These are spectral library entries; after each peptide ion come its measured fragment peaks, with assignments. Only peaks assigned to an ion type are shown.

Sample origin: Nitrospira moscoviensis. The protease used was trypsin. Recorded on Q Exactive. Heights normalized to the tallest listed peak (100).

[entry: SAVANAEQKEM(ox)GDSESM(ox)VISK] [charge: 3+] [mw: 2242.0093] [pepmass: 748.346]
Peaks
[159.0768, 96%] b2
[216.1341, 9%] y2-H2O
[234.1451, 79%] y2
[240.1349, 27%] b3-H2O
[258.1456, 100%] b3
[311.1747, 10%] b4-H2O
[315.1301, 9%] internal NAE
[329.1481, 10%] internal AEQ
[329.1837, 12%] b4
[347.2292, 51%] y3
[426.2011, 19%] b5-NH3
[446.2986, 14%] y4
[680.3643, 15%] y6
[771.3611, 11%] b8
[792.3600, 11%] y14-NH3^2
[832.4464, 13%] y8-CH4SO
[896.4445, 16%] y8
[900.8965, 11%] y16^2
[1004.4971, 12%] y10-CH4SO
[1068.4926, 17%] y10
[1151.5259, 14%] y11-CH4SO
END
Estimated confidence: 99%